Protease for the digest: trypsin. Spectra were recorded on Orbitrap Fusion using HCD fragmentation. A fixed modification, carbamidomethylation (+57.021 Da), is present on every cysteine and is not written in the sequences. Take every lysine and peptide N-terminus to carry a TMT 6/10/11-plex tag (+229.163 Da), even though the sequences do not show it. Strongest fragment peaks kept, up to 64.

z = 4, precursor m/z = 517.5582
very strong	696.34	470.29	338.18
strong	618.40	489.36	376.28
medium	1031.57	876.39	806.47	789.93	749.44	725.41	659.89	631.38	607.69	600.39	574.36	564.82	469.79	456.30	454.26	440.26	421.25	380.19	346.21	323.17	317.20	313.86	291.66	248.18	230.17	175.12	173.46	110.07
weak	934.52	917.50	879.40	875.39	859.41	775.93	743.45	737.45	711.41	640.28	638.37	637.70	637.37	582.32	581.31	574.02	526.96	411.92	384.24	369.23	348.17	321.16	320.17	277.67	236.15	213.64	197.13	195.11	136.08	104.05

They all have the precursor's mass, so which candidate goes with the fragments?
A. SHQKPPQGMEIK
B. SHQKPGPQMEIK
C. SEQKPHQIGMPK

A fits best. Matched ions (b and y): 23 for A, 19 for B and 2 for C.

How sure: very strong, 99%
Ions assigned: 104.05 [Imm-M]; 110.07 [Imm-H]; 195.11 [int(PP)]; 230.17 [cleaved tag]; 291.66 [b3²⁺]; 313.86 [b4³⁺]; 317.20 [b1]; 323.17 [int(PPQ)]; 346.21 [b5³⁺]; 376.28 [y1]; 380.19 [int(PPQG)]; 421.25 [b7³⁺]; 440.26 [b8³⁺]; 454.26 [b2]; 470.29 [b4²⁺]; 489.36 [y2]; 526.96 [b10³⁺]; 564.82 [y8²⁺]; 582.32 [b3]; 600.39 [y3-H2O]; 618.40 [y3]; 631.38 [b7²⁺]; 640.28 [int(PPQGME)]; 659.89 [b8²⁺]; 725.41 [b9²⁺]; 743.45 [y9²⁺]; 749.44 [y4]; 789.93 [b10²⁺]; 806.47 [y5]; 917.50 [y6-NH3]; 934.52 [y6]; 1031.57 [y7]